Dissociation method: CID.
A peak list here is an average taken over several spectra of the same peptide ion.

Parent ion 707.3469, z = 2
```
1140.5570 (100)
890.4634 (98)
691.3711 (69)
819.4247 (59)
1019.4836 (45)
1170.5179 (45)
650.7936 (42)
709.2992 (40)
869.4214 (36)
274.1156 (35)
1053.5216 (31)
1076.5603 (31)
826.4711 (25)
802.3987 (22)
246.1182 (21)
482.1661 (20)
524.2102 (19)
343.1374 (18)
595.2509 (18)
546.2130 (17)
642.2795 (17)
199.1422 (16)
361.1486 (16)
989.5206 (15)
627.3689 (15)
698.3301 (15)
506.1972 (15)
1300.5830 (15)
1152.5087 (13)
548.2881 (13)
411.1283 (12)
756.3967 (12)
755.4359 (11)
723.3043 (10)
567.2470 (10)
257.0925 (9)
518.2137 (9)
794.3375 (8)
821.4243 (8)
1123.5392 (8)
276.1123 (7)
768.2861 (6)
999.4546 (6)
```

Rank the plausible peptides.
IC[+57.0215]SYAQGM[+15.9949]NIIK
Confidence: almost certain

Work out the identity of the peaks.
y10 at 1140.5570 | y8 at 890.4634 | y6 at 691.3711 | y7 at 819.4247 | y11²⁺ at 650.7936 | b2 at 274.1156 | y9 at 1053.5216 | y10-CH4SO at 1076.5603 | y8-CH4SO at 826.4711 | y7-NH3 at 802.3987 | int. C[+57.0215]SYA at 482.1661 | b4 at 524.2102 | b3-H2O at 343.1374 | b5 at 595.2509 | y11-NH3²⁺ at 642.2795 | b3 at 361.1486 | y9-CH4SO at 989.5206 | y6-CH4SO at 627.3689 | parent-H2O²⁺ at 698.3301 | b4-H2O at 506.1972 | y11 at 1300.5830 | int. C[+57.0215]SY at 411.1283 | y7-CH4SO at 755.4359 | b6 at 723.3043 | a5 at 567.2470 | y10-NH3 at 1123.5392